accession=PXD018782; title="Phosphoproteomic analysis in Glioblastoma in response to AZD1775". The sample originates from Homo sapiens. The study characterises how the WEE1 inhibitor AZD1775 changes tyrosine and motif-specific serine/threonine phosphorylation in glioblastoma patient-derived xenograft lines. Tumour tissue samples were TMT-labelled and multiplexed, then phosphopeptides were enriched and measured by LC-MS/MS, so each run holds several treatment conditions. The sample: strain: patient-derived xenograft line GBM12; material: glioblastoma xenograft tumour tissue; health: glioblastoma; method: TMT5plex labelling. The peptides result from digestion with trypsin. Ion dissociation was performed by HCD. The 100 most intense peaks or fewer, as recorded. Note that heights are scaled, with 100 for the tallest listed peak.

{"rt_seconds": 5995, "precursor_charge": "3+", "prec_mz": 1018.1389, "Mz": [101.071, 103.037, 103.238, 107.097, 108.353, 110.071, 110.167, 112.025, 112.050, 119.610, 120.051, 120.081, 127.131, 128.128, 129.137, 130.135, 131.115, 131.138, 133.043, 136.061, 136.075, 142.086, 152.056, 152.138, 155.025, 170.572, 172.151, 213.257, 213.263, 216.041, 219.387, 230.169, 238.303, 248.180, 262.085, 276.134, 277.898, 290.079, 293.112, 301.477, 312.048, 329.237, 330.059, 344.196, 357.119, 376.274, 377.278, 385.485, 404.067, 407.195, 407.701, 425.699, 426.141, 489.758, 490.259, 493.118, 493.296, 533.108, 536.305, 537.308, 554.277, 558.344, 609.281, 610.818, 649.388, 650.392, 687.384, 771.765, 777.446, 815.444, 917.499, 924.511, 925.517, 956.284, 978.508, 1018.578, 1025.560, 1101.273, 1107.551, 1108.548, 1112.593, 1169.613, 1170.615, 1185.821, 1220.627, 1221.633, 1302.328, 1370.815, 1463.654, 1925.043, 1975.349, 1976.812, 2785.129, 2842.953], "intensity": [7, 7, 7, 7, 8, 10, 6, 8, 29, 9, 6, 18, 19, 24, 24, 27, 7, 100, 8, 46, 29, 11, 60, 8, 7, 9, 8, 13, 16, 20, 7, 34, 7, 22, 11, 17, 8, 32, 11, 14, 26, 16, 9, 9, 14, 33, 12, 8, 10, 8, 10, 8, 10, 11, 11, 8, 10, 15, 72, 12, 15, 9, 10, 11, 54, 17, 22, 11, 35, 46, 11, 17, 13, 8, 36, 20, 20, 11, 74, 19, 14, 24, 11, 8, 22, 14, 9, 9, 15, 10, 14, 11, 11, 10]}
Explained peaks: Imm-Q at 101.071; Imm-F at 120.081; tag reporter at 127.131; tag reporter at 128.128; tag reporter at 129.137; tag reporter at 130.135; tag reporter at 131.138; Imm-C(cam) at 133.043; Imm-Y at 136.075; Imm-Y(ph) at 216.041; whole tag at 230.169; int. C(+57.02)E-CO at 262.085; int. FQ at 276.134; int. C(+57.02)E at 290.079; int. YE at 293.112; b1 at 329.237; int. LY(+79.97) at 357.119; y1 at 376.274; y1 13C at 377.278; int. Y(+79.97)C(+57.02) at 404.067; int. Y(+79.97)C(+57.02)E at 533.108; y2 at 536.305; y2 13C at 537.308; b3 at 558.344; y3 at 649.388; y3 13C at 650.392; b4 at 687.384; y4 at 777.446; b5 at 815.444; y5 at 924.511; y5 13C at 925.517; b6 at 978.508; y6 at 1025.560; b7 at 1107.551; b7 13C at 1108.548; y7 at 1112.593; y8 at 1169.613; y8 13C at 1170.615; b8 at 1220.627; b8 13C at 1221.633; b9 at 1463.654
Sequence: (+229.16)-VTQEQYELY(+79.97)C(+57.02)EMGSTFQLC(+57.02)K(+229.16)
Conf.: 0.99
PTMs: a TMT 6/10/11-plex tag on the N-terminus, phosphorylation on Y9, carbamidomethylation on C10, carbamidomethylation on C19 and a TMT 6/10/11-plex tag on K20; Elemental formula: C124[13C]8H205N28[15N]2O44PS3; Monoisotopic mass: 3051.3835 Da; Mass error: +3.7 ppm; Matched intensity: 61%; Bonds covered: 16 of 19; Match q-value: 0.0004